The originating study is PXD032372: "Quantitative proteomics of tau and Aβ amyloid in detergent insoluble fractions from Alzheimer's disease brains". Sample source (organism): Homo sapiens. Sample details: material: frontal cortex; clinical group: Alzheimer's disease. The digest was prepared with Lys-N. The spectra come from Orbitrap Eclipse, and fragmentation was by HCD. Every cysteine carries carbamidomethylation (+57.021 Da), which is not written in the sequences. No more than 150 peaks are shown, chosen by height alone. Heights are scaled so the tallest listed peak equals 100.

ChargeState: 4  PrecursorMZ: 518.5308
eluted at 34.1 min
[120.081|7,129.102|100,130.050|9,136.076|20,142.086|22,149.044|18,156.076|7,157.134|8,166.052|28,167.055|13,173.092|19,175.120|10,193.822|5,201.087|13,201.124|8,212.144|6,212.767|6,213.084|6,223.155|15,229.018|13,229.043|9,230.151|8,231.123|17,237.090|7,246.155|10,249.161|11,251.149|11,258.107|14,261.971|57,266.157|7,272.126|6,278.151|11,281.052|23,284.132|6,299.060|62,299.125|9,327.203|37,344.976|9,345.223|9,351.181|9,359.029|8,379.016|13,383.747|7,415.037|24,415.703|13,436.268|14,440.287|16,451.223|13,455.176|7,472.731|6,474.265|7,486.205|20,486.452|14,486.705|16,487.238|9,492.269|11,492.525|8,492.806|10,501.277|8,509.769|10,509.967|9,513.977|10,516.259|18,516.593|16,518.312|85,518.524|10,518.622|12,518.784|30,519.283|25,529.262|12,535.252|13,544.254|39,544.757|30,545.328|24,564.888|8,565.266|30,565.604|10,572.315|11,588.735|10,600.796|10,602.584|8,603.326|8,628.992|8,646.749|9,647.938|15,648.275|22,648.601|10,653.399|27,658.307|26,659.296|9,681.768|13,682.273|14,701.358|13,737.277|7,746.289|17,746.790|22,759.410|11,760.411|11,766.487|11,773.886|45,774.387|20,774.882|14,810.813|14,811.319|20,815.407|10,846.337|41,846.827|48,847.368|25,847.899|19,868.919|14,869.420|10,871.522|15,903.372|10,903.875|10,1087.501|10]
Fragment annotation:
- y5, 545.328
- y8, 871.522
- y8^2+, 436.268
- y9^2+, 492.806
- b5, 572.315
- b6, 701.358
- b6^2+, 351.181
- b7^2+, 415.703
- b8^2+, 451.223
- b10, 1087.501
- b10^2+, 544.254
- b11^2+, 600.796
- y2-H2O, 201.124
- b5-NH3^2+, 278.151
- b10-H2O^2+, 535.252
- b10^2+ M+1, 544.757
Peptide: KRSAEEEAADLPTKPTKIS, probability 90%
Bond coverage: 7 of 18; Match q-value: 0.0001; From protein: PEST proteolytic signal-containing nuclear protein (PCNP, Q8WW12); Residues: 51-69; Organism: Homo sapiens; Order taken from the database: K1-E5, A9-D10, P12-K14, P15-S19